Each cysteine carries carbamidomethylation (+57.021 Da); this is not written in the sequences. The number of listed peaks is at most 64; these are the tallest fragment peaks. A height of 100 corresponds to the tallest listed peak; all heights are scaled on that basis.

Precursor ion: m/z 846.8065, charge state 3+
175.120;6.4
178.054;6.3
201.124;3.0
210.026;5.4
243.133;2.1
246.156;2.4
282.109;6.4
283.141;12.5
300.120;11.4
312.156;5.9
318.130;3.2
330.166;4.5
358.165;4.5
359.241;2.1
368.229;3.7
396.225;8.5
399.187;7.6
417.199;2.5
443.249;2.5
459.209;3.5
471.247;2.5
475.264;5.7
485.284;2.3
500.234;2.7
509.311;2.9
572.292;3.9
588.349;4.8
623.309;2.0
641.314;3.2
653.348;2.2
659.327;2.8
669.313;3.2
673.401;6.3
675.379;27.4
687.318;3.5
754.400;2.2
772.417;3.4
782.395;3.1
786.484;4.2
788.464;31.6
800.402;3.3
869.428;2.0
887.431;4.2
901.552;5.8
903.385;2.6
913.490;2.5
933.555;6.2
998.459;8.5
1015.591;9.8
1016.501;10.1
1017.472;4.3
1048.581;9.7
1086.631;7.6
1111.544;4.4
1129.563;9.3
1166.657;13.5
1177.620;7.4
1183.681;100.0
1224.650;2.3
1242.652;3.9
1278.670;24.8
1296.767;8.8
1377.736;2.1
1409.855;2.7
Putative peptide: LSEIESLDEILLPANLLSLNSVR - firm
Modifications: none
Precursor mass error: +1.0 ppm
Protein: Signal recognition particle subunit SRP68 (SRP68, P38687)
Position in protein: 451-473
Ions assigned:
m/z 175.120: y1
m/z 201.124: b2
m/z 243.133: internal-EI
m/z 283.141: internal-PAN
m/z 312.156: b3-H2O
m/z 330.166: b3
m/z 358.165: internal-LDE
m/z 396.225: internal-LPAN
m/z 443.249: b4
m/z 459.209: internal-SEIE
m/z 471.247: internal-LDEI
m/z 475.264: y4
m/z 509.311: internal-PANLL
m/z 572.292: b5
m/z 588.349: y5
m/z 641.314: b6-H2O
m/z 659.327: b6
m/z 675.379: y6
m/z 754.400: b7-H2O
m/z 772.417: b7
m/z 788.464: y7
m/z 869.428: b8-H2O
m/z 887.431: b8
m/z 901.552: y8
m/z 998.459: b9-H2O
m/z 1015.591: y9
m/z 1048.581: y19^2
m/z 1086.631: y10
m/z 1111.544: b10-H2O
m/z 1129.563: b10
m/z 1166.657: y11-NH3
m/z 1183.681: y11
m/z 1224.650: b11-H2O
m/z 1242.652: b11
m/z 1296.767: y12
m/z 1409.855: y13

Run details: Species listed for the study: Chlamydomonas reinhardtii and Saccharomyces cerevisiae. Conditions of this sample: material: cell lysate; medium: full medium with 2% glucose; extract: GFP-Trap co-immunoprecipitation, on-bead tryptic digest. Enzyme used for proteolysis: trypsin. Spectrometer: Q Exactive HF. Fragment m/z values are singly charged equivalents where a charge could be assigned, and as recorded otherwise.